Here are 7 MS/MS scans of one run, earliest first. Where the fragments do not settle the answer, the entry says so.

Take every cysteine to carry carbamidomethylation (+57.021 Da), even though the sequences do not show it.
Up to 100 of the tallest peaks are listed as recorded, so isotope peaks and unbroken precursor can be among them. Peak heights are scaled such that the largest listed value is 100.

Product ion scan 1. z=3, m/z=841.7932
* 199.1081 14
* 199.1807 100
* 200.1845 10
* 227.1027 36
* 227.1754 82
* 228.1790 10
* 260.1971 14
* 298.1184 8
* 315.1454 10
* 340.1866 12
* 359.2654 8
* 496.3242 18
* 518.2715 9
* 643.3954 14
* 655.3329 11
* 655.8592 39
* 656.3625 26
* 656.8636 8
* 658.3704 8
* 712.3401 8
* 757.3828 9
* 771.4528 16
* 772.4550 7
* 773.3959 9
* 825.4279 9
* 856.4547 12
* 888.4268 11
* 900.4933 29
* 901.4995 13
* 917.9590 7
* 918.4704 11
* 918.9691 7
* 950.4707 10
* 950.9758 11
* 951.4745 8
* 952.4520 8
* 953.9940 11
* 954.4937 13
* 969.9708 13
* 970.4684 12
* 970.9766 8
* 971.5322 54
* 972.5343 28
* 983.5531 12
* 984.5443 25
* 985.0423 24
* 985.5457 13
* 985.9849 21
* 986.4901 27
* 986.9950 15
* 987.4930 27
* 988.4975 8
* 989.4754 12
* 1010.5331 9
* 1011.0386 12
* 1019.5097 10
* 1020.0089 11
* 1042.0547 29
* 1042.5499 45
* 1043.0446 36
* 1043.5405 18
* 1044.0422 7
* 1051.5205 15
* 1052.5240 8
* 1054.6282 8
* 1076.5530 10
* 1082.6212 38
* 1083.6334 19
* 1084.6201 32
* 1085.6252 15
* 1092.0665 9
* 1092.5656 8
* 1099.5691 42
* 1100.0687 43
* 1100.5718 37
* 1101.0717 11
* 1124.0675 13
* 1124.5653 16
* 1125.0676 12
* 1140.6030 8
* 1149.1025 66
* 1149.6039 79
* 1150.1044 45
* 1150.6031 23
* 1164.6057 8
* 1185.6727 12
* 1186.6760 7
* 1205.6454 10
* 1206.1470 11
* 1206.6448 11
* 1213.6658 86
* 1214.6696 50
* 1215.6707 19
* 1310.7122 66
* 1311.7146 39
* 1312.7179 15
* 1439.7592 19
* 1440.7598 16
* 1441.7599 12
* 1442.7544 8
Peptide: LLVDN(deam)GRLTVMPEIAEQFHVLK, probability 99%
Ions assigned: 199.11 internal PE-CO, 199.18 a2+, 200.18 a2+ iso1, 227.10 internal PE, 227.18 b2+, 228.18 b2+ iso1, 260.20 y2+, 340.19 internal PEI, 359.27 y3+, 496.32 y4+, 643.40 y5+, 655.86 b12++, 656.36 b12++ iso1, 656.86 b12++ iso2, 771.45 y6+, 772.46 y6+ iso1, 900.49 y7+, 901.50 y7+ iso1, 971.53 y8+, 972.53 y8+ iso1, 983.55 b9+, 984.54 y17++, 985.04 y17++ iso1, 985.55 y17++ iso2, 1042.05 y18++, 1042.55 y18++ iso1, 1043.04 y18++ iso2, 1043.54 y18++ iso3, 1054.63 a10+, 1082.62 b10+, 1083.63 b10+ iso1, 1084.62 y9+, 1085.63 y9+ iso1, 1099.57 y19++, 1100.07 y19++ iso1, 1100.57 y19++ iso2, 1101.07 y19++ iso3, 1149.10 y20++, 1149.60 y20++ iso1, 1150.10 y20++ iso2, 1150.60 y20++ iso3, 1185.67 a11+, 1186.68 a11+ iso1, 1205.65 y21++, 1206.15 y21++ iso1, 1206.64 y21++ iso2, 1213.67 b11+, 1214.67 b11+ iso1, 1215.67 b11+ iso2, 1310.71 b12+, 1311.71 b12+ iso1, 1312.72 b12+ iso2, 1439.76 b13+, 1440.76 b13+ iso1, 1441.76 b13+ iso2, 1442.75 b13+ iso3

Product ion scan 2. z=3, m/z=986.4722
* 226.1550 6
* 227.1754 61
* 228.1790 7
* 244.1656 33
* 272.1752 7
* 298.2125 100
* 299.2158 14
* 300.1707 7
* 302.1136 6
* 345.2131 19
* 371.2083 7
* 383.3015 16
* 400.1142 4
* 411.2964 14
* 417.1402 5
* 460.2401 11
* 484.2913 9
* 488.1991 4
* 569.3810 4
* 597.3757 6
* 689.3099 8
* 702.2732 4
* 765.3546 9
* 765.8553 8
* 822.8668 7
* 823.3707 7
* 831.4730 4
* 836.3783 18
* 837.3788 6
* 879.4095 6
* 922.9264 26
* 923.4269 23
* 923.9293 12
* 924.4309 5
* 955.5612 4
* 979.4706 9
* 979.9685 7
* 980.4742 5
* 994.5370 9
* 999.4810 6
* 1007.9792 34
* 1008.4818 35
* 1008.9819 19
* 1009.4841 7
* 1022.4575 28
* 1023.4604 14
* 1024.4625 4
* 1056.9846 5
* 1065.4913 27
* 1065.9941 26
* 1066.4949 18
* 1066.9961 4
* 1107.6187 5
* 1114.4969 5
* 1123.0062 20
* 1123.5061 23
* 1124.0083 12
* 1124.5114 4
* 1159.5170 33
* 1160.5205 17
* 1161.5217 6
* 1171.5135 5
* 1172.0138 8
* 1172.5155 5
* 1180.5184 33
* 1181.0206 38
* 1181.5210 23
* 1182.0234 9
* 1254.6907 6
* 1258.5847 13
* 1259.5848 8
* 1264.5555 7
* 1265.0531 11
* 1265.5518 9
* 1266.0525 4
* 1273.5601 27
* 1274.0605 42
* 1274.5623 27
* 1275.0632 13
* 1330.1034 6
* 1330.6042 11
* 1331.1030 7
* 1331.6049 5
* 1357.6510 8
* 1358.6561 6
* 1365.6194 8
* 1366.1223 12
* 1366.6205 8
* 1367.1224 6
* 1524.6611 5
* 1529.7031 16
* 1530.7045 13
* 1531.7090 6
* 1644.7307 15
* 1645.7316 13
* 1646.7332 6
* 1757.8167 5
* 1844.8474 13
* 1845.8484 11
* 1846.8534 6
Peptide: LIALWDDN(deam)GISIDGDVVHWFNDDTPK picked at isotope +1, probability 90%
Ions assigned: 226.16 y2-H2O+, 227.18 b2+, 228.18 b2+ iso1, 244.17 y2+, 272.18 internal LW-CO, 298.21 b3+, 299.22 b3+ iso1, 300.17 internal LW, 302.11 internal WD, 345.21 y3+, 371.21 internal ALW, 383.30 a4+, 411.30 b4+, 417.14 internal WDD, 460.24 y4+, 484.29 internal IALW, 569.38 a5+, 597.38 b5+, 689.31 y6+, 765.35 y13++, 765.86 y13++ iso1, 822.87 y14++, 823.37 y14++ iso1, 836.38 y7+, 837.38 y7+ iso1, 879.41 y15++, 922.93 y16++, 923.43 y16++ iso1, 923.93 y16++ iso2, 924.43 y16++ iso3, 979.47 y17++, 979.97 y17++ iso1, 980.47 y17++ iso2, 999.48 b9+, 1007.98 y18++, 1008.48 y18++ iso1, 1008.98 y18++ iso2, 1009.48 y18++ iso3, 1022.46 y8+, 1023.46 y8+ iso1, 1024.46 y8+ iso2, 1056.98 y19-NH3++, 1065.49 y19++, 1065.99 y19++ iso1, 1066.49 y19++ iso2, 1067.00 y19++ iso3, 1114.50 y20-NH3++, 1123.01 y20++, 1123.51 y20++ iso1, 1124.01 y20++ iso2, 1124.51 y20++ iso3, 1159.52 y9+, 1160.52 y9+ iso1, 1161.52 y9+ iso2, 1171.51 y21-H2O++, 1172.01 y21-NH3++, 1172.52 y21-NH3++ iso1, 1180.52 y21++, 1181.02 y21++ iso1, 1181.52 y21++ iso2, 1182.02 y21++ iso3, 1258.58 y10+, 1259.58 y10+ iso1, 1264.56 y22-H2O++, 1265.05 y22-H2O++ iso1, 1265.55 y22-H2O++ iso2, 1266.05 y22-H2O++ iso3, 1273.56 y22++, 1274.06 y22++ iso1, 1274.56 y22++ iso2, 1275.06 y22++ iso3, 1330.10 y23++, 1330.60 y23++ iso1, 1331.10 y23++ iso2, 1331.60 y23++ iso3, 1357.65 y11+, 1358.66 y11+ iso1, 1365.62 y24++, 1366.12 y24++ iso1, 1366.62 y24++ iso2, 1367.12 y24++ iso3, 1529.70 y13+, 1530.70 y13+ iso1, 1531.71 y13+ iso2, 1644.73 y14+, 1645.73 y14+ iso1, 1646.73 y14+ iso2, 1757.82 y15+, 1844.85 y16+, 1845.85 y16+ iso1, 1846.85 y16+ iso2

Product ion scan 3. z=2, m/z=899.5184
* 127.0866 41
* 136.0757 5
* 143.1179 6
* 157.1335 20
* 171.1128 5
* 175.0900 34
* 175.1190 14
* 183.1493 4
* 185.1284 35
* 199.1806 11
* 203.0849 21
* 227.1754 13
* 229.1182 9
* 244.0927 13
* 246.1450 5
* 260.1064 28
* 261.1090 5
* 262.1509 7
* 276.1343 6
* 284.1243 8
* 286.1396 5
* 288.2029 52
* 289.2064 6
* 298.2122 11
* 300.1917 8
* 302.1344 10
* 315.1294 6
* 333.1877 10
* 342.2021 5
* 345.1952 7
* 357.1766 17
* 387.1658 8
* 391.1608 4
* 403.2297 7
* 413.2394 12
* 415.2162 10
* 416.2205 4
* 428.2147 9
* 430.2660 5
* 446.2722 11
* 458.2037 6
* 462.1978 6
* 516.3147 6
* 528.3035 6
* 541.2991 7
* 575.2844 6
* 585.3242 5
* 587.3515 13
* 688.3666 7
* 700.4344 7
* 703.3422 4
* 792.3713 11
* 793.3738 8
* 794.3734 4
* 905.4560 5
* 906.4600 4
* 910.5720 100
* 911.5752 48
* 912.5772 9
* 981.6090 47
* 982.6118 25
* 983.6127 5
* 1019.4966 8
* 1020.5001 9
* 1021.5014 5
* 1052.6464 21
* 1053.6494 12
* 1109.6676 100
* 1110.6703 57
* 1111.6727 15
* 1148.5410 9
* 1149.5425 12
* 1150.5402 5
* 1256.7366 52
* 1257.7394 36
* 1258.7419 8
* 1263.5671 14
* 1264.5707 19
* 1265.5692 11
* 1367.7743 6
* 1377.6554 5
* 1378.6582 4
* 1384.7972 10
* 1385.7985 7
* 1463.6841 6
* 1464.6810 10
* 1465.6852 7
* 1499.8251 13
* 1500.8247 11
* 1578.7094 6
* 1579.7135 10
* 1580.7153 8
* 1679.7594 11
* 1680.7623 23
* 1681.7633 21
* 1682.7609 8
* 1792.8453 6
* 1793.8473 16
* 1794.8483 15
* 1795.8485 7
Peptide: ALLDQFGAAPLLALDLR picked at isotope +1, probability 99%
Ions assigned: 157.13 a2+, 175.12 y1+, 185.13 b2+, 199.18 internal LL-CO, 227.18 internal LL, 229.12 internal LD, 244.09 internal DQ, 276.13 internal QF, 288.20 y2+, 289.21 y2+ iso1, 298.21 b3+, 342.20 internal LLD, 357.18 internal LDQ, 391.16 internal DQF, 403.23 y3+, 413.24 b4+, 516.31 y4+, 541.30 b5+, 587.35 y5+, 688.37 b6+, 700.43 y6+, 910.57 y8+, 911.58 y8+ iso1, 912.58 y8+ iso2, 981.61 y9+, 982.61 y9+ iso1, 983.61 y9+ iso2, 1052.65 y10+, 1053.65 y10+ iso1, 1109.67 y11+, 1110.67 y11+ iso1, 1111.67 y11+ iso2, 1256.74 y12+, 1257.74 y12+ iso1, 1258.74 y12+ iso2, 1367.77 y13-NH3+, 1384.80 y13+, 1385.80 y13+ iso1, 1499.83 y14+, 1500.82 y14+ iso1

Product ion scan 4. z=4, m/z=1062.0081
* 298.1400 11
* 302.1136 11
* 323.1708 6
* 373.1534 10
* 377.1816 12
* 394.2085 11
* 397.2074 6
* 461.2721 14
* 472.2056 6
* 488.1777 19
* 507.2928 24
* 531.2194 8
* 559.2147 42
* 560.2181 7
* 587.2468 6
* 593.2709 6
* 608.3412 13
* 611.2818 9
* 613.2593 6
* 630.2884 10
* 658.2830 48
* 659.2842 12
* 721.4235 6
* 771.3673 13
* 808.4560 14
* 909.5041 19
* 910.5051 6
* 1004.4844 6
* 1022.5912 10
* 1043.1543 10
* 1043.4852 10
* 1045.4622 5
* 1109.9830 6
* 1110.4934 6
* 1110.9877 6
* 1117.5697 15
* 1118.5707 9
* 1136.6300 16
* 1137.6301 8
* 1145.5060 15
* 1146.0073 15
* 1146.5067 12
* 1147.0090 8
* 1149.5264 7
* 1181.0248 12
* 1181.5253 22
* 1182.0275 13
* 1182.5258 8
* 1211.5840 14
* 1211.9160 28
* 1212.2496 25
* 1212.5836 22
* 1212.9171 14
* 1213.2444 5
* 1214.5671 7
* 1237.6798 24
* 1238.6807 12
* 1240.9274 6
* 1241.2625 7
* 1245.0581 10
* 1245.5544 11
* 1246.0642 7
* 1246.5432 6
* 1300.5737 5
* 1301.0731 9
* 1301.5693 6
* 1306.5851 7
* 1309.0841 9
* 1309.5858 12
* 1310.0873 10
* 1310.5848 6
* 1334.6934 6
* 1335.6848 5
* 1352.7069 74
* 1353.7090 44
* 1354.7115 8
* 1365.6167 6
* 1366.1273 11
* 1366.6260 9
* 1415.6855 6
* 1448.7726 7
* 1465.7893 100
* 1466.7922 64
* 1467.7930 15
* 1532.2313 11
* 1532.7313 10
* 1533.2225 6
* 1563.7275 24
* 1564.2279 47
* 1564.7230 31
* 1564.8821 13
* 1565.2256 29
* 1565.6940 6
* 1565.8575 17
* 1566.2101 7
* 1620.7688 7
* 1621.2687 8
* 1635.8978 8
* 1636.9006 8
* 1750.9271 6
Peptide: VYNFSPGPAALPAEVLQQAAEEMLSWHGTGVSVM(ox)EMSHR picked at isotope +2, probability 60% / VYNFSPGPAALPAEVLQQAAEEMLSWHGTGVSVMEM(ox)SHR picked at isotope +2, probability 30%
The fragments leave the site open.
Ions assigned (first sequence): 298.14 internal PAE, 323.17 internal PGPA, 377.18 b3+, 394.21 internal PGPAA, 397.21 internal PAEV, 507.29 internal PGPAAL, 593.27 b5-H2O+, 611.28 b5+, 1004.48 b10+, 1045.46 y18++, 1109.98 y19++, 1110.49 y19++ iso1, 1110.99 y19++ iso2, 1117.57 b11+, 1118.57 b11+ iso1, 1145.51 y20++, 1146.01 y20++ iso1, 1146.51 y20++ iso2, 1147.01 y20++ iso3, 1181.02 y21++, 1181.53 y21++ iso1, 1182.03 y21++ iso2, 1182.53 y21++ iso3, 1211.58 y34+++, 1211.92 y34+++ iso1, 1212.25 y34+++ iso2, 1212.58 y34+++ iso3, 1245.06 y22++, 1245.55 y22++ iso1, 1246.06 y22++ iso2, 1300.57 y23-NH3++, 1301.07 y23-NH3++ iso1, 1301.57 y23-NH3++ iso2, 1306.59 y12+, 1309.08 y23++, 1309.59 y23++ iso1, 1310.09 y23++ iso2, 1310.58 y23++ iso3, 1365.62 y24++, 1366.13 y24++ iso1, 1366.63 y24++ iso2, 1563.73 y28++, 1564.23 y28++ iso1, 1564.72 y28++ iso2, 1565.23 y28++ iso3

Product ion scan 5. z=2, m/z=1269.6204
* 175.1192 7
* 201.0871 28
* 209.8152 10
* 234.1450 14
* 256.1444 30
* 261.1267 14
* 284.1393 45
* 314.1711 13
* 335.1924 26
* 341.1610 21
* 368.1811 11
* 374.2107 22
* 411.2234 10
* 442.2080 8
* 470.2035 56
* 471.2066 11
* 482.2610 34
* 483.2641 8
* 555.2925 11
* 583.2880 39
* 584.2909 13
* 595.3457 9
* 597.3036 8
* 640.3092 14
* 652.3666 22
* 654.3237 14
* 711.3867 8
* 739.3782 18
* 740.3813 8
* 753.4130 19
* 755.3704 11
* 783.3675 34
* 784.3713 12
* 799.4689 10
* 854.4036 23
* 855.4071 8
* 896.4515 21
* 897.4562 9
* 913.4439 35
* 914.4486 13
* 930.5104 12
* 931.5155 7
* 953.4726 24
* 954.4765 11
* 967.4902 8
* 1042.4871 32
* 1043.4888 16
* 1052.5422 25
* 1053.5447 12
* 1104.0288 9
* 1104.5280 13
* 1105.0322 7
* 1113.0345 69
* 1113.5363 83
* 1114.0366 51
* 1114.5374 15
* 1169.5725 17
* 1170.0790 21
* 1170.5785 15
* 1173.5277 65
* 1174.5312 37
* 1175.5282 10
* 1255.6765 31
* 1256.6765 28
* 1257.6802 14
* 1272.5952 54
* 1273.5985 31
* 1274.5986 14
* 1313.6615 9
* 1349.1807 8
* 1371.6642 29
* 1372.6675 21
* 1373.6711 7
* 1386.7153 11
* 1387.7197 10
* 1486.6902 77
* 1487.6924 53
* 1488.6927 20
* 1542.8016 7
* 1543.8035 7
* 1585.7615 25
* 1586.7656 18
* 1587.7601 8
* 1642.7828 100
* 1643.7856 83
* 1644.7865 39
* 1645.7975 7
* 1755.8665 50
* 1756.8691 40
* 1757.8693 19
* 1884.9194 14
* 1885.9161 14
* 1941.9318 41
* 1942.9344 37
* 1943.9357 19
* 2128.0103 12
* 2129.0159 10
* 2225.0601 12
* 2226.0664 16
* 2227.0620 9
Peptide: AELPWGELGVDVVMECTGLFTSK, probability 99%
Ions assigned: 201.09 b2+, 234.15 y2+, 256.14 internal PW-CO, 284.14 internal PW, 314.17 b3+, 335.19 y3+, 341.16 internal PWG, 411.22 b4+, 470.20 internal PWGE, 471.21 internal PWGE iso1, 482.26 y4+, 483.26 y4+ iso1, 583.29 internal PWGEL, 584.29 internal PWGEL iso1, 595.35 y5+, 597.30 b5+, 640.31 internal PWGELG, 652.37 y6+, 654.32 b6+, 753.41 y7+, 755.37 a7+, 783.37 b7+, 784.37 b7+ iso1, 896.45 b8+, 897.46 b8+ iso1, 913.44 y8+, 914.45 y8+ iso1, 953.47 b9+, 954.48 b9+ iso1, 1042.49 y9+, 1043.49 y9+ iso1, 1052.54 b10+, 1053.54 b10+ iso1, 1104.03 y20-H2O++, 1104.53 y20-NH3++, 1105.03 y20-NH3++ iso1, 1113.03 y20++, 1113.54 y20++ iso1, 1114.04 y20++ iso2, 1114.54 y20++ iso3, 1169.57 y21++, 1170.08 y21++ iso1, 1170.58 y21++ iso2, 1173.53 y10+, 1174.53 y10+ iso1, 1175.53 y10+ iso2, 1272.60 y11+, 1273.60 y11+ iso1, 1274.60 y11+ iso2, 1371.66 y12+, 1372.67 y12+ iso1, 1373.67 y12+ iso2, 1486.69 y13+, 1487.69 y13+ iso1, 1488.69 y13+ iso2, 1585.76 y14+, 1586.77 y14+ iso1, 1587.76 y14+ iso2, 1642.78 y15+, 1643.79 y15+ iso1, 1644.79 y15+ iso2, 1645.80 y15+ iso3, 1755.87 y16+, 1756.87 y16+ iso1, 1757.87 y16+ iso2, 1884.92 y17+, 1885.92 y17+ iso1, 1941.93 y18+, 1942.93 y18+ iso1, 1943.94 y18+ iso2, 2128.01 y19+, 2129.02 y19+ iso1, 2225.06 y20+, 2226.07 y20+ iso1, 2227.06 y20+ iso2

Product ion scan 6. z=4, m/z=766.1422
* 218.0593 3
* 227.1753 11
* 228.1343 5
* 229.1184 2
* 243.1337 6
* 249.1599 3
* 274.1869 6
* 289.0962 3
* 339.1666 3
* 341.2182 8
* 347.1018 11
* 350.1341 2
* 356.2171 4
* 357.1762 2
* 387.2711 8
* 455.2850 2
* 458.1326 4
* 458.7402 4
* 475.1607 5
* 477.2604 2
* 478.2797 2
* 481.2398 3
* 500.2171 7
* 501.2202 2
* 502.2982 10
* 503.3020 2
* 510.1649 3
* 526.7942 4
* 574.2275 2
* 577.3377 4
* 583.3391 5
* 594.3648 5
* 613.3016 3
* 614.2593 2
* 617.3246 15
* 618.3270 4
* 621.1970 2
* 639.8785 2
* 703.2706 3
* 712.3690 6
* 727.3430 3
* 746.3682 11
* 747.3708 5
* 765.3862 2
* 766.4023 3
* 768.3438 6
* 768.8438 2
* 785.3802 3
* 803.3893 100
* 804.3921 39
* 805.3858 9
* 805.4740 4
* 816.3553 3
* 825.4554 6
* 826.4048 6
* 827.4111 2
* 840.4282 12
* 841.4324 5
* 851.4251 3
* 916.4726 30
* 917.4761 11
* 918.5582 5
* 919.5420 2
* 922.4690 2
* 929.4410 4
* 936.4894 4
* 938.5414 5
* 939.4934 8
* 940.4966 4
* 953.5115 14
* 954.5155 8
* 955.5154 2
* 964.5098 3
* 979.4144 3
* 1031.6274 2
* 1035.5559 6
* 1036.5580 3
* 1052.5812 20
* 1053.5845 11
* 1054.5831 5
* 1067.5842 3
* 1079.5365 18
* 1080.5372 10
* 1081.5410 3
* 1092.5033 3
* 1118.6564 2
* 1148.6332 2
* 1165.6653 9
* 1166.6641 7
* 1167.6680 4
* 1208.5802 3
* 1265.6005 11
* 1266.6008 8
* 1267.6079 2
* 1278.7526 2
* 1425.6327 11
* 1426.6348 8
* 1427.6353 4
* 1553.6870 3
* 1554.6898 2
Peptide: LINPGVMDLVLIEVQCGEYLGEDDIVR picked at isotope +2, probability 99%
Ions assigned: 218.06 internal CG, 227.18 b2+, 228.13 internal IN, 229.12 internal DL, 243.13 internal IE, 274.19 y2+, 289.10 internal QC, 339.17 internal EVQ-H2O, 341.22 b3+, 347.10 internal CGE, 350.13 internal GEY, 356.22 internal LIE, 357.18 internal EVQ, 387.27 y3+, 455.29 internal VLIE, 458.74 y8++, 475.16 internal QCGE, 500.22 internal PGVMD, 501.22 internal PGVMD iso1, 502.30 y4+, 503.30 y4+ iso1, 510.16 internal CGEY, 577.34 b6-NH3+, 594.36 b6+, 613.30 internal PGVMDL, 617.32 y5+, 618.33 y5+ iso1, 746.37 y6+, 747.37 y6+ iso1, 768.34 y13-H2O++, 768.84 y13-H2O++ iso1, 785.38 y7-H2O+, 803.39 y7+, 804.39 y7+ iso1, 840.43 b8+, 841.43 b8+ iso1, 916.47 y8+, 917.48 y8+ iso1, 936.49 b9-NH3+, 953.51 b9+, 954.52 b9+ iso1, 955.52 b9+ iso2, 1035.56 b10-NH3+, 1036.56 b10-NH3+ iso1, 1052.58 b10+, 1053.58 b10+ iso1, 1054.58 b10+ iso2, 1079.54 y9+, 1080.54 y9+ iso1, 1081.54 y9+ iso2, 1148.63 b11-NH3+, 1165.67 b11+, 1166.66 b11+ iso1, 1167.67 b11+ iso2, 1208.58 y10+, 1265.60 y11+, 1266.60 y11+ iso1, 1267.61 y11+ iso2, 1278.75 b12+, 1425.63 y12+, 1426.63 y12+ iso1, 1427.64 y12+ iso2, 1553.69 y13+, 1554.69 y13+ iso1

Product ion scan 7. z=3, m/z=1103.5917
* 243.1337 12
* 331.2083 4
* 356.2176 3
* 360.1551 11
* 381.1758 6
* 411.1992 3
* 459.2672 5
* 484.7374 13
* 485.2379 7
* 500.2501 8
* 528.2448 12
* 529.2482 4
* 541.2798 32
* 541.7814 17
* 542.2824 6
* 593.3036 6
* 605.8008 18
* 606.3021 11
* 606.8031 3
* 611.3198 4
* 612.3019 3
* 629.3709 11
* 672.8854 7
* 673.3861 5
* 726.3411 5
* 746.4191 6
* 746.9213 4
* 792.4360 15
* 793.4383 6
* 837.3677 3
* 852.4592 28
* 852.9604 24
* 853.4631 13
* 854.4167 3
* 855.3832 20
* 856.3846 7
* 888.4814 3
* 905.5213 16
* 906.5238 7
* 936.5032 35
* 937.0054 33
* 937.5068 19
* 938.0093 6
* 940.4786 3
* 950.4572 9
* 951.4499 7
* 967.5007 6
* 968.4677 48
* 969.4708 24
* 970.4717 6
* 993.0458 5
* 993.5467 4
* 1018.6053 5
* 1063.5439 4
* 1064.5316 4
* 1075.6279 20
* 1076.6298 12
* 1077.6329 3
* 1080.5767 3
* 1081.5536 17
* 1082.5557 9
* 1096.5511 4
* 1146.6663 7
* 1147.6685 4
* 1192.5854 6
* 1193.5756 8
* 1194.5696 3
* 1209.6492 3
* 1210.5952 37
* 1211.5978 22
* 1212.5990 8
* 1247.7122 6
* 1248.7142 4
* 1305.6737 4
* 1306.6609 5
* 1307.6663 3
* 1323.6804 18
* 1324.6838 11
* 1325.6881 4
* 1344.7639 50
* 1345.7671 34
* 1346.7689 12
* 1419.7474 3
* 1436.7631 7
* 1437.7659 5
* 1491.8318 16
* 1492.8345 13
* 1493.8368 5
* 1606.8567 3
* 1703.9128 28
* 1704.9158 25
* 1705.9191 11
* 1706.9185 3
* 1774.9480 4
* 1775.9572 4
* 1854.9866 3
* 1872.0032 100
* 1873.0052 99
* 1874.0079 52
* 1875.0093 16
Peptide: NPQATVDELIELIPAPDFPTAGIIYGIQGVR picked at isotope +1, probability 90% / PNQATVDELIELIPAPDFPTAGIIYGIQGVR picked at isotope +1, probability 5%
The order of two neighbouring residues is in doubt.
Ions assigned (first sequence): 243.13 internal EL, 331.21 y3+, 356.22 internal ELI, 360.16 internal PDF, 381.18 internal PAPD, 411.20 b4+, 459.27 y4+, 528.24 internal PAPDF, 529.25 internal PAPDF iso1, 593.30 b6-H2O+, 611.32 b6+, 612.30 internal PQATVD, 629.37 y6+, 672.89 y13++, 673.39 y13++ iso1, 726.34 b7+, 746.42 y14++, 746.92 y14++ iso1, 792.44 y7+, 793.44 y7+ iso1, 837.37 b8-H2O+, 852.46 y16++, 852.96 y16++ iso1, 853.46 y16++ iso2, 855.38 b8+, 856.38 b8+ iso1, 905.52 y8+, 906.52 y8+ iso1, 936.50 y18++, 937.01 y18++ iso1, 937.51 y18++ iso2, 938.01 y18++ iso3, 940.48 a9+, 950.46 b9-H2O+, 968.47 b9+, 969.47 b9+ iso1, 970.47 b9+ iso2, 993.05 y19++, 993.55 y19++ iso1, 1018.61 y9+, 1063.54 b10-H2O+, 1064.53 b10-NH3+, 1075.63 y10+, 1076.63 y10+ iso1, 1077.63 y10+ iso2, 1081.55 b10+, 1082.56 b10+ iso1, 1146.67 y11+, 1147.67 y11+ iso1, 1192.59 b11-H2O+, 1193.58 b11-NH3+, 1194.57 b11-NH3+ iso1, 1210.60 b11+, 1211.60 b11+ iso1, 1212.60 b11+ iso2, 1247.71 y12+, 1248.71 y12+ iso1, 1305.67 b12-H2O+, 1306.66 b12-NH3+, 1307.67 b12-NH3+ iso1, 1323.68 b12+, 1324.68 b12+ iso1, 1325.69 b12+ iso2, 1344.76 y13+, 1345.77 y13+ iso1, 1346.77 y13+ iso2, 1419.75 b13-NH3+, 1436.76 b13+, 1437.77 b13+ iso1, 1491.83 y14+, 1492.83 y14+ iso1, 1493.84 y14+ iso2, 1606.86 y15+, 1703.91 y16+, 1704.92 y16+ iso1, 1705.92 y16+ iso2, 1706.92 y16+ iso3, 1774.95 y17+, 1775.96 y17+ iso1, 1854.99 y18-NH3+, 1872.00 y18+, 1873.01 y18+ iso1, 1874.01 y18+ iso2, 1875.01 y18+ iso3

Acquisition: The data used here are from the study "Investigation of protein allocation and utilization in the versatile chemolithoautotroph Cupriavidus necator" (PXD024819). Material from Cupriavidus necator H16 was analysed. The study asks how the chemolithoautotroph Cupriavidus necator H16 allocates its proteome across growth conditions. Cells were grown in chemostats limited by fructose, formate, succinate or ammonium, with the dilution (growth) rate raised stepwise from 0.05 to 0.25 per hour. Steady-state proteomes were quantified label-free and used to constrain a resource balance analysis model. Recorded for this sample: strain: H16 (DSM 428); genome: GCA_000009285.2; material: whole cells; setting: chemostat steady state; medium: minimal medium, ammonium limitation (fructose carbon source); dilution rate: 0.25 per hour. Protease for the digest: trypsin. The mass spectrometer used was Q Exactive HF, with HCD as the fragmentation method.